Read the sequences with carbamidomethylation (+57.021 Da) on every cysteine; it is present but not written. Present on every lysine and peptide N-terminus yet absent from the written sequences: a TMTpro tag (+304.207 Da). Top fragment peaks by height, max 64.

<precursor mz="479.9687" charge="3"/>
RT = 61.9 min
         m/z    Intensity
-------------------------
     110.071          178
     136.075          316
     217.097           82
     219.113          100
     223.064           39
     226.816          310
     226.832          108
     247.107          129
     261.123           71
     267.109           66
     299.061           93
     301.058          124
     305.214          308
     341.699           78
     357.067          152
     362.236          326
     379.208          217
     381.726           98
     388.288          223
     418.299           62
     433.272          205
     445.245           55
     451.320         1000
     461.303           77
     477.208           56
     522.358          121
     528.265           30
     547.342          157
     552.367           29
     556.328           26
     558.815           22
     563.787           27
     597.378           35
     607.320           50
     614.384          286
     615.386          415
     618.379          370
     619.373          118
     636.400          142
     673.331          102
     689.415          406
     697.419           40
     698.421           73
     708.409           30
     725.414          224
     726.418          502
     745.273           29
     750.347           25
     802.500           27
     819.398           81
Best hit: LEAAINAK
P(correct): 0.99
Modified residues: only the fixed ones
Calculated mass: 1436.8848 Da
Precursor error: -0.4 ppm
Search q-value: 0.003
Species: Bdellovibrio bacteriovorus
Order not shown by the fragments: none
Fragment ions: intact tag (305.21), b1 (418.30), y1 (451.32), y2 (522.36), b2 (547.34), b3 (618.38), y3-NH3 (619.37), y3 (636.40), b4 (689.42), b5 (802.50)

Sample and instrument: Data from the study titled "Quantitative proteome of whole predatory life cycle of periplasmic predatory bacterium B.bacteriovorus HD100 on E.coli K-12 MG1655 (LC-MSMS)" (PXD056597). The biological source of the sample is Bdellovibrio bacteriovorus HD100. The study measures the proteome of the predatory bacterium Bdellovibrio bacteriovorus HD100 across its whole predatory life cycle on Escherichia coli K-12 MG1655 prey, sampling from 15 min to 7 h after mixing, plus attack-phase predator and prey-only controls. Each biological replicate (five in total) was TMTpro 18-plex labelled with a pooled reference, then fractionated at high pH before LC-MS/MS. Digested with trypsin. MS instrument: Orbitrap Fusion Lumos.